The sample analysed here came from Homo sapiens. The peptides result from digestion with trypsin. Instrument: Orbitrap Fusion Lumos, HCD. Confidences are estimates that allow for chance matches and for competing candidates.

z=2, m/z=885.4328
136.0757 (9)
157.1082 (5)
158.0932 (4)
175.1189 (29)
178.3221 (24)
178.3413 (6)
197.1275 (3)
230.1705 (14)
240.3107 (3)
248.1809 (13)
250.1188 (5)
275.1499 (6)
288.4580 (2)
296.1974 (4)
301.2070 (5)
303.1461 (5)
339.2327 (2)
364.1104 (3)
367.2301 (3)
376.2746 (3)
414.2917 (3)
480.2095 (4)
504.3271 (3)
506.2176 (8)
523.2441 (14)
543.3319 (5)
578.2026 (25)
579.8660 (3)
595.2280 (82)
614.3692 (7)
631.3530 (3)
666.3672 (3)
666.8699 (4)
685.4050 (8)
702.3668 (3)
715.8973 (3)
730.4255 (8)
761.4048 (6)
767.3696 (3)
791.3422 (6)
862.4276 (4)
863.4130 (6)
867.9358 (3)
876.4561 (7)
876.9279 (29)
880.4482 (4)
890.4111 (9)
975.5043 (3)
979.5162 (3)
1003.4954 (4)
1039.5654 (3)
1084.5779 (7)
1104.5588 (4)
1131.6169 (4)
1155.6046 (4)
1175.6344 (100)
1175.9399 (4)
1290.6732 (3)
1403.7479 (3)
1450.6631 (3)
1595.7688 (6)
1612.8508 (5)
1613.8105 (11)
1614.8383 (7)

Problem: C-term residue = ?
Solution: R = arginine.

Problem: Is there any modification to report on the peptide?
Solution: Yes, modified as follows: carbamidomethylation on C3.

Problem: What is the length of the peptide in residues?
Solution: 14 residues in total.

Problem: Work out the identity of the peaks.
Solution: 175.1189 [y1], 767.3696 [y6], 880.4482 [y7], 979.5162 [y8], 1175.6344 [y10], 1290.6732 [y11], 480.2095 [b3], 595.2280 [b4], 791.3422 [b6], 890.4111 [b7], 1003.4954 [b8], 1104.5588 [b9], 1595.7688 [b13], 157.1082 [y1-H2O], 158.0932 [y1-NH3], 862.4276 [y7-H2O], 863.4130 [y7-NH3], 303.1461 [b2-NH3], 578.2026 [b4-NH3], 975.5043 [a8], 876.9279 [parent-NH3 2+], 197.1275 [internal PV], 296.1974 [internal PVV], 136.0757 [immonium Y]

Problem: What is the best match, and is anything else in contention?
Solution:
1) RYC[+57.0215]DPVVLTYQAER	very high

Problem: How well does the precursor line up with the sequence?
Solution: That is an error of -3.2 ppm, since the calculated m/z is 885.4356.

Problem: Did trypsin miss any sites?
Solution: Yes: after R1 (1 in all).

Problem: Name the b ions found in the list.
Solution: b3, b4, b6, b7, b8, b9 and b13.